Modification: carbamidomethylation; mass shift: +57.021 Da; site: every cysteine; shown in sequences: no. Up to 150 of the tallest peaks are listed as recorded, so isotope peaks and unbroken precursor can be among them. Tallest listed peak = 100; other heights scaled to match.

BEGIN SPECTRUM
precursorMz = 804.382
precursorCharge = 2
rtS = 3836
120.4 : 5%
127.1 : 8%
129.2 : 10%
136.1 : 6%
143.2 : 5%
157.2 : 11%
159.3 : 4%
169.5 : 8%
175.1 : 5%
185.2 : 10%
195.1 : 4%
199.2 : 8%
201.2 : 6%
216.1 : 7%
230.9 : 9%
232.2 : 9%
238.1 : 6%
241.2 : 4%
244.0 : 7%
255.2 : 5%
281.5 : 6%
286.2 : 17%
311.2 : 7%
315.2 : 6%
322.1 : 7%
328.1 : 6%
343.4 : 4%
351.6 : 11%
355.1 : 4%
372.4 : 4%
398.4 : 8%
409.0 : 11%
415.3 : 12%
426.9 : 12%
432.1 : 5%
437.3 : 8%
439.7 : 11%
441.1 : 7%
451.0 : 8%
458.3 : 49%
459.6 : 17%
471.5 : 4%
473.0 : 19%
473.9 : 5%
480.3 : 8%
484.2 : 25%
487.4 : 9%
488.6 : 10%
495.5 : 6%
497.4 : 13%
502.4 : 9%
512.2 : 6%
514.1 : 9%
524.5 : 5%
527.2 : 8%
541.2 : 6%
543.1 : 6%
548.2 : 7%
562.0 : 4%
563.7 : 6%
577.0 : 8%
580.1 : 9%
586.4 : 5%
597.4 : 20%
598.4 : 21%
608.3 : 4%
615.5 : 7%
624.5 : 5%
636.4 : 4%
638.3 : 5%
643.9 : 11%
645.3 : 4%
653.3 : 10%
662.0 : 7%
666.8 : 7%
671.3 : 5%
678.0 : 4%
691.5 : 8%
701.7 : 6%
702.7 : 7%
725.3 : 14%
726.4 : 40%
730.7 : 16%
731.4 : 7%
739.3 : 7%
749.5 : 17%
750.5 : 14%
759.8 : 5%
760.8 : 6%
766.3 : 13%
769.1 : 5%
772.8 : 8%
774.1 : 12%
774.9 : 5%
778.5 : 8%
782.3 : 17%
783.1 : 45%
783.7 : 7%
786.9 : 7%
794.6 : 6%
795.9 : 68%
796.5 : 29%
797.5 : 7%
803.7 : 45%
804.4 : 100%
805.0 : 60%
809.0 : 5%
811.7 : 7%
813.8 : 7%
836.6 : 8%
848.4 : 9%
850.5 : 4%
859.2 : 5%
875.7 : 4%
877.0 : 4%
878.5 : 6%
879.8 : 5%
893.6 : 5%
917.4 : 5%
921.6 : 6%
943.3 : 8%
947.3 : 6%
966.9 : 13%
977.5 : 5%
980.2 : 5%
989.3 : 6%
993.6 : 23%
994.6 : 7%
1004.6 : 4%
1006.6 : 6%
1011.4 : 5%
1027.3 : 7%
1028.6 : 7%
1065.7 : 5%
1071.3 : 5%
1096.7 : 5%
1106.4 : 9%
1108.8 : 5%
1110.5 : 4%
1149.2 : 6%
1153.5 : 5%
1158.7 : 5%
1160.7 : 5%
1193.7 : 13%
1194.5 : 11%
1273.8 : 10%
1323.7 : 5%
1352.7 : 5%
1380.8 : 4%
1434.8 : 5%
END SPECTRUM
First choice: (+43.01)-LEESLDEYKPEGR, 0.90
Molecular formula: C68H106N18O27
Calculated mass: 1606.7475 Da
Backbone bonds with an ion: 11 of 12
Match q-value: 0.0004
Protein: MxaD protein (mxaD, Q49142)
Protein positions: 81-93
Neutral mass: 1606.749 Da
Order taken from the database: P10-E11
Ion assignments: 795.9 precursor-H2O 2+, 458.3 y4, 726.4 y12 2+, 484.2 b4-H2O, 993.6 y8, 597.4 b5-H2O, 749.5 y6, 286.2 b2, 1193.7 y10, 497.4 y8 2+, 415.3 b3, 157.2 b1, 1194.5 y10 isotope, 129.2 a1, 232.2 y2, 502.4 b4, 615.5 b5, 994.6 y8 isotope, 662.0 y11 2+, 878.5 y7, 136.1 imm Y, 1434.8 y12-NH3, 175.1 y1, 586.4 y5, 1004.6 b8-H2O

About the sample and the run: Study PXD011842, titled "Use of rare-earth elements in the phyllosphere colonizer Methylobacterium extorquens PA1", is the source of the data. The sample under study is from Methylorubrum extorquens PA1. Sample conditions: strain: PA1; material: bacterial cells. The digest was prepared with trypsin. These are HCD spectra acquired on Orbitrap Fusion. Expect fragment mass errors of up to 0.5 m/z.